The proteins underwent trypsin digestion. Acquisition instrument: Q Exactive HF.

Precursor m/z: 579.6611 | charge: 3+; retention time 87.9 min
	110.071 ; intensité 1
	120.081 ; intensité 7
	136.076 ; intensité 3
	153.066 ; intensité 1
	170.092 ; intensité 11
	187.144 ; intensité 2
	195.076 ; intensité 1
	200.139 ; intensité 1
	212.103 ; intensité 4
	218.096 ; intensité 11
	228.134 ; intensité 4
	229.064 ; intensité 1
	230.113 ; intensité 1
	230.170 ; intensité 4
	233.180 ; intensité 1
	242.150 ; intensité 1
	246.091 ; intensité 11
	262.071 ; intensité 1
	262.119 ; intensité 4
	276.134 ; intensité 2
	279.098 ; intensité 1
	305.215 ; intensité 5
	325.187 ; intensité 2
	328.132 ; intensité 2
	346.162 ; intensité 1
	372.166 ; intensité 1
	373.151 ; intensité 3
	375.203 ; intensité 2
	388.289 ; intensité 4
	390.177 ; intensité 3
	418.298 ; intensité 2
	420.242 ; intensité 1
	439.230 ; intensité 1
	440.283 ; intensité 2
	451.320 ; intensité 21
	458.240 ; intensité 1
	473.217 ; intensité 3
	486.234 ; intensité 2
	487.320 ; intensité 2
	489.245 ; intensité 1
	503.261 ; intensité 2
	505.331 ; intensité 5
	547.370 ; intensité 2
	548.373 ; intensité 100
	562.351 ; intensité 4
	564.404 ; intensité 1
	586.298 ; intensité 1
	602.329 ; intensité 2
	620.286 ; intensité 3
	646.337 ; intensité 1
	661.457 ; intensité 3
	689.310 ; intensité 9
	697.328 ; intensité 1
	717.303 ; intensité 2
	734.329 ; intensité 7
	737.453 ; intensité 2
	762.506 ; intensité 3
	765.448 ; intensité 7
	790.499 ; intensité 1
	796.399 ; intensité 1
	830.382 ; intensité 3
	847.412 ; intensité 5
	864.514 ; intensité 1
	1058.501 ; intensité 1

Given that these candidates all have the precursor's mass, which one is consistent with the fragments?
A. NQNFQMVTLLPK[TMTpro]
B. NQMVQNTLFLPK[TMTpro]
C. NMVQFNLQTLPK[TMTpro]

It's C: NMVQFNLQTLPK[TMTpro]. A count of matched b and y ions gives 3 for A, 4 for B and 9 for C.

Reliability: 99%
Fragment annotation: Imm-F = 120.08, int. VQ-28 = 200.14, int. QT-18 = 212.10, a2 = 218.10, int. VQ = 228.13, b2-17 = 229.06, int. QT = 230.11, int. LQ = 242.15, b2 = 246.09, int. FN = 262.12, int. QF = 276.13, whole tag = 305.22, b3-17 = 328.13, int. VQF = 375.20, int. QFN = 390.18, y1 = 451.32, b4 = 473.22, int. VQFN = 489.25, int. QFNL = 503.26, y2 = 548.37, b5 = 620.29, y3 = 661.46, b6-17 = 717.30, b6 = 734.33, y4 = 762.51, b7-17 = 830.38, b7 = 847.41, b9-18 = 1058.50